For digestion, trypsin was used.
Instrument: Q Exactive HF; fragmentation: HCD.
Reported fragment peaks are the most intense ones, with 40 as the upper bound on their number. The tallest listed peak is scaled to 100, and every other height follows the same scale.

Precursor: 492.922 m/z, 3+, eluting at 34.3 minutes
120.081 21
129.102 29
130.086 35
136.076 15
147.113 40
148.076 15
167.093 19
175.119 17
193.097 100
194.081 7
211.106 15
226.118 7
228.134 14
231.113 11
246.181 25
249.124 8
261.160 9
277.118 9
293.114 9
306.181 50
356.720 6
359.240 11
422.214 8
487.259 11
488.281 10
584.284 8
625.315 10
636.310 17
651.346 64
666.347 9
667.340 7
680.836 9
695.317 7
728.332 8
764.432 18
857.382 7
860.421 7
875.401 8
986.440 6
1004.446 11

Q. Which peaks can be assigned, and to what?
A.
m/z 120.081: imm. F
m/z 129.102: y1-H2O+
m/z 130.086: y1-NH3+
m/z 136.076: imm. Y
m/z 147.113: y1+
m/z 211.106: b2-NH3+
m/z 228.134: b2+
m/z 246.181: y2+
m/z 487.259: y7++
m/z 584.284: int(FELH[Carbamidomethyl])
m/z 625.315: y9++
m/z 666.347: y5+
m/z 680.836: y10-NH3++
m/z 860.421: y6+

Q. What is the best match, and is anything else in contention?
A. VQFELH[Carbamidomethyl]YQEVK, probability 0.90

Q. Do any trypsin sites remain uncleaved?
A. The peptide contains none.

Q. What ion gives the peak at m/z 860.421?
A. The peak at m/z 860.421 is the ion y6+, which here means the last 6 residues (HYQEVK), charge 1+.

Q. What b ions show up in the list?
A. b2.

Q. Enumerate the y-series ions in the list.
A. y1, y2, y5, y6, y7 and y9.